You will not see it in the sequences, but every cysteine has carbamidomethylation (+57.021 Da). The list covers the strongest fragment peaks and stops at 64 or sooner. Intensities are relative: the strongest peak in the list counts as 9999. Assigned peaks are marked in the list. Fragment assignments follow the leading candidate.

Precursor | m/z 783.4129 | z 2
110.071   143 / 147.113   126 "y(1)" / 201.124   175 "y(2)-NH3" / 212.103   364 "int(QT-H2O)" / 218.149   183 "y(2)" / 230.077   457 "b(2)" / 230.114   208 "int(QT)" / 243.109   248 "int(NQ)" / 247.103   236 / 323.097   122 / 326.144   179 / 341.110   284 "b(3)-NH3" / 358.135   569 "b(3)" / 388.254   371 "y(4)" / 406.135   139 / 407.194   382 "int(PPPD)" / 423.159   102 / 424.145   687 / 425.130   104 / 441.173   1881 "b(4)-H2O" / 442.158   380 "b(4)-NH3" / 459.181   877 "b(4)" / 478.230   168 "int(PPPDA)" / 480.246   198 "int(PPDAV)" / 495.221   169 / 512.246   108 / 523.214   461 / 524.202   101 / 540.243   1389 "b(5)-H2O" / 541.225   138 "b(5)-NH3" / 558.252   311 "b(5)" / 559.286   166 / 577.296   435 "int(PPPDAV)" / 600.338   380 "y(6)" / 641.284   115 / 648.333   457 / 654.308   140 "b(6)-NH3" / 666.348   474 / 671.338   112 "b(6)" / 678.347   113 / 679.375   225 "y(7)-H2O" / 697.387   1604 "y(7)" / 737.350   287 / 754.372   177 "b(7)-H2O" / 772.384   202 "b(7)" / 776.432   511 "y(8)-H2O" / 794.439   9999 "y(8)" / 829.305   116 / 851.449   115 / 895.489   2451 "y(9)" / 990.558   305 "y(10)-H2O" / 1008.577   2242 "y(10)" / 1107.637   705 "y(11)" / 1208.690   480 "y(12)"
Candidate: DNQTVLTPPPDAVAK (confidence 99%)
Modified residues: none | Calculated monoisotopic mass: 1564.8097 Da | Error: +1.0 ppm | Share of listed intensity explained: 87% | Bond coverage: 11 of 14 | Protein's organism: Sordaria macrospora

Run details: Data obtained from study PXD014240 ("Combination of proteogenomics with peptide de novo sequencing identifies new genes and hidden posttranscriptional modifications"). The sample is from Sordaria macrospora. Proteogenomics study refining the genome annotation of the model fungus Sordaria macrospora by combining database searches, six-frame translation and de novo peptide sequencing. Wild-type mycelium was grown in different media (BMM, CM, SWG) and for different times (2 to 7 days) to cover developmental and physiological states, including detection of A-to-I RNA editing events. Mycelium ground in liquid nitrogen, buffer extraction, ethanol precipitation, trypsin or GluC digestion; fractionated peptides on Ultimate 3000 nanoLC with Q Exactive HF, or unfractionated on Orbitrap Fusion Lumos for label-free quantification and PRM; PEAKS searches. Recorded for this sample: strain: R19027 (wild type); genotype: wild type; genome: PRJNA391581; material: mycelium; time: 7 days; medium: BMM liquid medium; method: trypsin digestion, pH 8. Protein cleavage by trypsin.